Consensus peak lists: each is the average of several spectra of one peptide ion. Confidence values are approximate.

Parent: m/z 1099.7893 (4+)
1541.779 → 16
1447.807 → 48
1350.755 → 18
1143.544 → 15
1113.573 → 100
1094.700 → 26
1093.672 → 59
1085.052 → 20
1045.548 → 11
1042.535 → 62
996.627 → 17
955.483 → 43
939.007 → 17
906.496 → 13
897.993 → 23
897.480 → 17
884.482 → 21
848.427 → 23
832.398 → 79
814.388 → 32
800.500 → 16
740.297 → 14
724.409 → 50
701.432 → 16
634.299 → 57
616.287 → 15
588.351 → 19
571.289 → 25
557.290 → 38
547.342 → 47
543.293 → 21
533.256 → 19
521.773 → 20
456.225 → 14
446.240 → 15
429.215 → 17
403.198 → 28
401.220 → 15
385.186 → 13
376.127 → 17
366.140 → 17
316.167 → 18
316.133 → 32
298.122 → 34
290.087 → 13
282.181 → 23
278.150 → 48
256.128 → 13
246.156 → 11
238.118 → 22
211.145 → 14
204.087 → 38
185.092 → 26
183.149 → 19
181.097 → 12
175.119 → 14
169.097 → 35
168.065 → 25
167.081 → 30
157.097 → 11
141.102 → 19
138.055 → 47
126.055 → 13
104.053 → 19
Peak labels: y1 +R (175.119), y2 +A (246.156), y6 (588.351), y7 +L (701.432), y8 +V (800.500), y10 +PV (996.627), y11 +P (1093.672), y11 2+ (547.342), y13 +PC(cam) (1350.755), y14 +P (1447.807), y14 2+ (724.409), y18 2+ (955.483), b3 +(itraq4)-VEC(cam) (533.256), b4 +T (634.299), b6 +PT (832.398), b8 +PI (1042.535), b9 +A (1113.573), b13 (1541.779), y18-H3PO4 2+ (906.496), b4-H2O (616.287), b6-H2O (814.388), internal AP-CO (141.102), internal PS-CO (157.097), internal PS-H2O (167.081), internal AP (169.097), internal PI-CO (183.149), internal PS (185.092), internal PI (211.145), internal APS-H2O (238.118), internal APS (256.128), internal PIA (282.181), internal PSM-H2O (298.122), internal PSM (316.133), internal PAF (316.167), internal PSML (429.215), immonium M (104.053)
Interpretation: (itraq4)-VEC(cam)TPTPIAPSMLPAFS(ph)PAPPTPPTS(ph)PPC(cam)PPVVLSAAIAR 0.55 or (itraq4)-VEC(cam)TPTPIAPSMLPAFSPAPPT(ph)PPTS(ph)PPC(cam)PPVVLSAAIAR 0.25
Positional isomers that this scan does not fully resolve.

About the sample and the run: The sample originates from Mus musculus. MS2 fragmentation method: HCD.